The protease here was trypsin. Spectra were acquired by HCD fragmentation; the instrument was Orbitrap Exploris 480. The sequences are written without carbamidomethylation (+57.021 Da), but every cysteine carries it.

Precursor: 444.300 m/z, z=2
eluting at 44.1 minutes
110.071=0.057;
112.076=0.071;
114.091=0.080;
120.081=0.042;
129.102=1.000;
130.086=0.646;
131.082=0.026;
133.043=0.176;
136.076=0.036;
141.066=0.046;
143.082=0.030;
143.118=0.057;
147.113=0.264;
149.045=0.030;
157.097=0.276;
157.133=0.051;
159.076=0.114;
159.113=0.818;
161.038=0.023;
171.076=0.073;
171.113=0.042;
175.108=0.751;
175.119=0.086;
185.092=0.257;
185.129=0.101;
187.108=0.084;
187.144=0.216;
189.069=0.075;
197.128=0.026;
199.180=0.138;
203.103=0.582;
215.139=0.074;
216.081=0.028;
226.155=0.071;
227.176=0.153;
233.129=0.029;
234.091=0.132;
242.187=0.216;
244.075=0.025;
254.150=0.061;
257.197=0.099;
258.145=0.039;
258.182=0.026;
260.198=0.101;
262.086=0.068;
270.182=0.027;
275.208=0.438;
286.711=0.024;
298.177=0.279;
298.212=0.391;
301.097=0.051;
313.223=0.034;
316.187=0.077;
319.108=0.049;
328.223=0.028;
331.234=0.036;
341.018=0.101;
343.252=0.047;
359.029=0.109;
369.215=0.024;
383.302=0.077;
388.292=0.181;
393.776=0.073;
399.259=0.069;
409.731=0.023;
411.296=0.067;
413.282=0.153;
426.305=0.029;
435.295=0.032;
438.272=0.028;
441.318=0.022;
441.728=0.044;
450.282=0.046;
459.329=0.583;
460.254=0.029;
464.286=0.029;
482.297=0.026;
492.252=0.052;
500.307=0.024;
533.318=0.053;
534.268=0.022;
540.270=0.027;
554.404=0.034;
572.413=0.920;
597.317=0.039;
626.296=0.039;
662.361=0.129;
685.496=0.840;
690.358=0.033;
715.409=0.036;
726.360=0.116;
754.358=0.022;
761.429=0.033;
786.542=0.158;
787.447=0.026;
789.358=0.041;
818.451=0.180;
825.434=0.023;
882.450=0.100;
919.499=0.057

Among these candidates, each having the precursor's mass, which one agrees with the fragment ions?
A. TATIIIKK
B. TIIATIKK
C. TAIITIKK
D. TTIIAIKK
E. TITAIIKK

Candidate D, TTIIAIKK. Matched b and y ion counts: 6 for A, 9 for B, 7 for C, 13 for D and 10 for E.

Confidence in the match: 99%
Ion assignments:
y1-H2O	129.102
y1-NH3	130.086
y1	147.113
int. IA-CO	157.133
a2	175.108
b2-H2O	185.092
int. IA	185.129
int. TI-CO	187.144
int. TI-H2O	197.128
int. II-CO	199.180
b2	203.103
int. TI	215.139
int. II	227.176
int. IK	242.187
y2-H2O	257.197
y2-NH3	258.182
y2	275.208
y5²⁺	286.711
b3-H2O	298.177
int. IIA	298.212
int. AIK	313.223
b3	316.187
int. TII	328.223
y6²⁺	343.252
y3	388.292
y7²⁺	393.776
int. TIIA	399.259
int. IIAI	411.296
int. IAIK	426.305
precursor-H2O²⁺	435.295
y4-H2O	441.318
y4	459.329
b5-H2O	482.297
b5	500.307
y5	572.413
y6	685.496
y7	786.542